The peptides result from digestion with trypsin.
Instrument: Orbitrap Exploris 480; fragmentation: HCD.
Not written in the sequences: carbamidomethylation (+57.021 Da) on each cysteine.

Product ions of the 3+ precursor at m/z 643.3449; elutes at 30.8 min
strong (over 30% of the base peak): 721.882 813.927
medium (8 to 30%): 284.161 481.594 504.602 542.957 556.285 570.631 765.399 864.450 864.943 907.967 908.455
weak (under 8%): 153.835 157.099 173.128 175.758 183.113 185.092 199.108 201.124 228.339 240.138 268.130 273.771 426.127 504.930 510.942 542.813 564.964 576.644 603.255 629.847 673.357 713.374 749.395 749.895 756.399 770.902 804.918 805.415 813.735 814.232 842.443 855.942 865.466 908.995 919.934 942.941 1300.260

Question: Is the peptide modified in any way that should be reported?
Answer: No.

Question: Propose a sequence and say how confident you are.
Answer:
  LSTPSPSSIRPVHHQRE - 90%

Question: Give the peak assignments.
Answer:
- internal-PS-CO, 157.099
- a2, 173.128
- b2-H2O, 183.113
- internal-PS, 185.092
- internal-TP, 199.108
- b2, 201.124
- b3-H2O, 284.161
- y14³⁺, 542.957
- y10²⁺, 629.847
- y11²⁺, 673.357
- y12-NH3²⁺, 713.374
- y12²⁺, 721.882
- y13-H2O²⁺, 756.399
- y13²⁺, 765.399
- y14-H2O²⁺, 804.918
- y6, 805.415
- y14²⁺, 813.927
- y15-NH3²⁺, 855.942
- y15²⁺, 864.450
- y16²⁺, 907.967